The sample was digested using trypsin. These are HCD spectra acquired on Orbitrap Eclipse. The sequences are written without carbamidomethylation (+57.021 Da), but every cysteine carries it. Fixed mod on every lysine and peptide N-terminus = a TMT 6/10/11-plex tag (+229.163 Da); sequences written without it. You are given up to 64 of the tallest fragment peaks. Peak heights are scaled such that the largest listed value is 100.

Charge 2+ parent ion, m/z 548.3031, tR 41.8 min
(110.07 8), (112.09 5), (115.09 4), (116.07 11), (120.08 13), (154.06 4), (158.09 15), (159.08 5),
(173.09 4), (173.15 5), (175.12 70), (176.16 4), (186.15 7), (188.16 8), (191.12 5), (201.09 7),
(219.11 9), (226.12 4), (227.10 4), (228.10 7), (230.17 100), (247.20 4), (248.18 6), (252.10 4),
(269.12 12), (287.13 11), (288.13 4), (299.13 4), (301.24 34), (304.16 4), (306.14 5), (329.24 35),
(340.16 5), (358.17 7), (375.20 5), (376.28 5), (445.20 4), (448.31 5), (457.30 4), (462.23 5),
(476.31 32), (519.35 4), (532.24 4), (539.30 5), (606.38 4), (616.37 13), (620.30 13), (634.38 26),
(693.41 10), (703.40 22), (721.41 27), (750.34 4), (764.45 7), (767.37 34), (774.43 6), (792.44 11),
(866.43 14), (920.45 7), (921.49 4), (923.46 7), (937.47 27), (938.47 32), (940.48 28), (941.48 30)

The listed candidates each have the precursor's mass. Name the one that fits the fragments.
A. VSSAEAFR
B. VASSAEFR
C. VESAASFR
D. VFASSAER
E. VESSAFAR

D fits best.

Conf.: 99%
Annotation: {"imm. R-NH3": 112.09, "imm. F": 120.08, "y1-NH3": 158.09, "int. AS": 159.08, "int. AE-CO": 173.09, "y1": 175.12, "int. FA-CO": 191.12, "int. AE": 201.09, "int. FA": 219.11, "tag ion": 230.17, "y2-NH3": 287.13, "int. FAS-H2O": 288.13, "a1": 301.24, "y2": 304.16, "int. FAS": 306.14, "b1": 329.24, "y3-NH3": 358.17, "y3": 375.20, "y4-NH3": 445.20, "a2": 448.31, "y4": 462.23, "b2": 476.31, "a3": 519.35, "y5-NH3": 532.24, "precursor-H2O++": 539.30, "a4": 606.38, "b4-H2O": 616.37, "y6": 620.30, "b4": 634.38, "a5": 693.41, "b5-H2O": 703.40, "b5": 721.41, "y7-NH3": 750.34, "a6": 764.45, "y7": 767.37, "b6-H2O": 774.43, "b6": 792.44, "b7": 921.49}